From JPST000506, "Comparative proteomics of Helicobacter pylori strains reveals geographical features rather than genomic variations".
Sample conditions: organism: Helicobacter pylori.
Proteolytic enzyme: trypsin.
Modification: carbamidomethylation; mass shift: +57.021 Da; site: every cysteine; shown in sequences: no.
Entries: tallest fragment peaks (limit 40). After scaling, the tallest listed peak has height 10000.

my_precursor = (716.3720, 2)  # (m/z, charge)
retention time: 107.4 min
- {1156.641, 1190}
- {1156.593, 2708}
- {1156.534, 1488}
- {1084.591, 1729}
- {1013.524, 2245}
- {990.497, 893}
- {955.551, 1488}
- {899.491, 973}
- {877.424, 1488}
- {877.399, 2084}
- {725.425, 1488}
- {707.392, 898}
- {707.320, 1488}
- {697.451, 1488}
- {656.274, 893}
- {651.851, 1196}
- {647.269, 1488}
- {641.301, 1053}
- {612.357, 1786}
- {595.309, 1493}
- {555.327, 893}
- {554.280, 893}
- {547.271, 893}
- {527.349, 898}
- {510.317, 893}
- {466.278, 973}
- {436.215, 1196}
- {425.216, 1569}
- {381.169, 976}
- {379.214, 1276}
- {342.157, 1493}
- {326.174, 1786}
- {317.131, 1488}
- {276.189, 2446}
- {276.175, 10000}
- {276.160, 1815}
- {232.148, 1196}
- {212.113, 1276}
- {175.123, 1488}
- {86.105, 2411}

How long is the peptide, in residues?
It has 13 residues.

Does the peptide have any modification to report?
No, there is none to report.

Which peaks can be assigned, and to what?
y6 = 707.320, y8 +GI = 877.424, y9 +L = 990.497, y12^2+ +RGV = 651.851, b5 = 555.327, b6 +G = 612.357, b7 +I = 725.425, b11 = 1156.593, b4-NH3 = 425.216, b6-NH3 = 595.309, internal CGV = 317.131

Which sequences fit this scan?
ERGVLGICGVDTR, almost certain

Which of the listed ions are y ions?
y6, y8, y9 and y12.

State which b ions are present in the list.
b5, b6, b7 and b11.

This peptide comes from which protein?
Carbamoyl phosphate synthase small chain (pyrA, A0A238GW56, Helicobacter pylori), residues 100 to 112; the same sequence is also encoded elsewhere (other genes: 2).

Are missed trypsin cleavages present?
The number of missed sites is 1: after R2.